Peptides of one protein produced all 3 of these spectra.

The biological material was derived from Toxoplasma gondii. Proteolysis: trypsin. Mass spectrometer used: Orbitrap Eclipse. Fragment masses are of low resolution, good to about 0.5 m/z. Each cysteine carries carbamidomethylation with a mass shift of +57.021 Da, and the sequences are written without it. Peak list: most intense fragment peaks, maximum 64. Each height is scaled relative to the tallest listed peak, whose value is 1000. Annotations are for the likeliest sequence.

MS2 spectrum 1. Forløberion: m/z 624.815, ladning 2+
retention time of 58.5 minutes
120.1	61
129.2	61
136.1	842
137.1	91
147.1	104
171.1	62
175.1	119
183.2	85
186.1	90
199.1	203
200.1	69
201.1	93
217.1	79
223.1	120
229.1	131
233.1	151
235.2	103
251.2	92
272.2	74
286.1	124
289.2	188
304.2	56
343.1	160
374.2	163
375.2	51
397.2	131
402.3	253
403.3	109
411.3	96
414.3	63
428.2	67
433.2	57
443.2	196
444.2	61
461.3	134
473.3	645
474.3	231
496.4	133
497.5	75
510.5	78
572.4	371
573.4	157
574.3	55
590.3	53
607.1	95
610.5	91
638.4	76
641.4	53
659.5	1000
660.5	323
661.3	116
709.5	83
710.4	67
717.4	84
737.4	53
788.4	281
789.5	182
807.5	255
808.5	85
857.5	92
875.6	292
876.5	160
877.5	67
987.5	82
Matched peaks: 175.1 y1, 289.2 y2, 402.3 y3, 473.3 y4, 572.4 y5, 659.5 y6, 788.4 y7, 875.6 y8, 374.2 b3, 461.3 b4, 590.3 b5, 272.2 y2-NH3, 641.4 y6-H2O, 857.5 y8-H2O, 443.2 b4-H2O, 183.2 a2, 433.2 a4, 136.1 imm. Y, 375.2 b3 isotope, 474.3 y4 isotope, 573.4 y5 isotope, 660.5 y6 isotope, 789.5 y7 isotope, 876.5 y8 isotope
Candidate peptides:
  [Gln->pyro-Glu]-QVYSESVALNR - 99%

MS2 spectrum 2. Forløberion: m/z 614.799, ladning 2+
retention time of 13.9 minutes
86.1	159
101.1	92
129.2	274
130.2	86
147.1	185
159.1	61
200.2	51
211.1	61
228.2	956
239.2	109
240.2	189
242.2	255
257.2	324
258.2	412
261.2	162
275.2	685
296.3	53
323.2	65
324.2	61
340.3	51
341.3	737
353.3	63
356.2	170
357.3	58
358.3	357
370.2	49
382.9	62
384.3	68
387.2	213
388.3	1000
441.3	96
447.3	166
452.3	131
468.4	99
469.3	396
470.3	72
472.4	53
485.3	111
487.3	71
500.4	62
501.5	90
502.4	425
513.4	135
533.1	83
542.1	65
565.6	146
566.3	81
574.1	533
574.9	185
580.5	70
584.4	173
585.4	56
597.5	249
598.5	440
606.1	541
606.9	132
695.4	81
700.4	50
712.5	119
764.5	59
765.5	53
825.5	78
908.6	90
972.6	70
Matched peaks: 147.1 y1, 261.2 y2, 447.3 y3, 584.4 y4, 712.5 y5, 825.5 y6, 972.6 y7, 257.2 b2, 129.2 y1-H2O, 566.3 y4-H2O, 695.4 y5-NH3, 239.2 b2-H2O, 240.2 b2-NH3, 387.2 b3-NH3, 764.5 b6-H2O, 101.1 a1, 606.1 p-H2O^2+, 86.1 imm. L/I, 159.1 imm. W, 585.4 y4 isotope
Candidate peptides:
  QQM[Oxidation]IQHWNK - 99%

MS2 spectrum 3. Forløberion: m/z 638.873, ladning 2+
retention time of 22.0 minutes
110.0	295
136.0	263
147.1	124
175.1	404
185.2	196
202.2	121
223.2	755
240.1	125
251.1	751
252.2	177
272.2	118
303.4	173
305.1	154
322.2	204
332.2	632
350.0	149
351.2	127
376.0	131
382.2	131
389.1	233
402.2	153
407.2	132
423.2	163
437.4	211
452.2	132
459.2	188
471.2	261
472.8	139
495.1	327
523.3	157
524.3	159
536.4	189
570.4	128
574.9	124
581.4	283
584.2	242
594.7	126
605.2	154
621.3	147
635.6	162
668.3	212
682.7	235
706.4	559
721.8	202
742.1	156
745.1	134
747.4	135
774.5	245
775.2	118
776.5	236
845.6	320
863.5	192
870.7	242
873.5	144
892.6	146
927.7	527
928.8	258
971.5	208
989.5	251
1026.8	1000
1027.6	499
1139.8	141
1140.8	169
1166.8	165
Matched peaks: 175.1 y1, 303.4 y2, 870.7 y7, 927.7 y8, 1026.8 y9, 1139.8 y10, 251.1 b2, 407.2 b4, 536.4 b5, 635.6 b6, 845.6 b8, 332.2 b3-H2O, 223.2 a2, 928.8 y8 isotope, 1027.6 y9 isotope
Candidate peptides:
  HLVGEVLPEKR - 99%

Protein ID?
Cytochrome c1, heme protein (TGME49_246540, A0A125YTU2).

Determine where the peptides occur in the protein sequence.
QQMIQHWNK (30-38), QVYSESVALNR (43-53), HLVGEVLPEKR (205-215).

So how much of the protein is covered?
The peptides cover 31 of the 398 residues, i.e. 8%.